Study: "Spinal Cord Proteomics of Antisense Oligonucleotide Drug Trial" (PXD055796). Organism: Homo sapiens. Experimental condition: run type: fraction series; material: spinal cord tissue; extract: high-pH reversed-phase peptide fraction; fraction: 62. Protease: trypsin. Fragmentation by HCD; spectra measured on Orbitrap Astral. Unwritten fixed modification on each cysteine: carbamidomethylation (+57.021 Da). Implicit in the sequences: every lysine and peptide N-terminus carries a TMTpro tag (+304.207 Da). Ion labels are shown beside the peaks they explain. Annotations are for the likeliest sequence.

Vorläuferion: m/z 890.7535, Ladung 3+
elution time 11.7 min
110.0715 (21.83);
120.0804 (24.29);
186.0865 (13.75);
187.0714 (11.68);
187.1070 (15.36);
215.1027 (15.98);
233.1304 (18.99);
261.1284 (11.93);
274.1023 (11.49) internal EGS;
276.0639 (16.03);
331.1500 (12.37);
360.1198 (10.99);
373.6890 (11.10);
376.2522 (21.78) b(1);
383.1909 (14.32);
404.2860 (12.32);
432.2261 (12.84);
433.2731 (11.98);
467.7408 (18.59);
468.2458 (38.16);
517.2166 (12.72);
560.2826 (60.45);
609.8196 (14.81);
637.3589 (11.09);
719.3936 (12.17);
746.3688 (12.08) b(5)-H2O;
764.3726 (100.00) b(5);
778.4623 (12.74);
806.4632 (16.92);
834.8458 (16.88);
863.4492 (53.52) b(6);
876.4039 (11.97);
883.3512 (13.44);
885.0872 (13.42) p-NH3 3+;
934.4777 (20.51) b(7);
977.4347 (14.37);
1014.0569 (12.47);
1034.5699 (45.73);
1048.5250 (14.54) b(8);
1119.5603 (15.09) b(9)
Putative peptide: AEGSDVANAVLDGADCIMLSGETA
Match probability: 90%
Lower-ranked matches: none close
Modifications: only the fixed ones | Elemental formula: C103[13C]7H181N27[15N]2O43S2 | Share of listed intensity explained: 32% | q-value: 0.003 | From protein: Pyruvate kinase PKM (PKM, P14618) | Location: 343-366 | Stretches of unproven order: E2-D5, V10-A24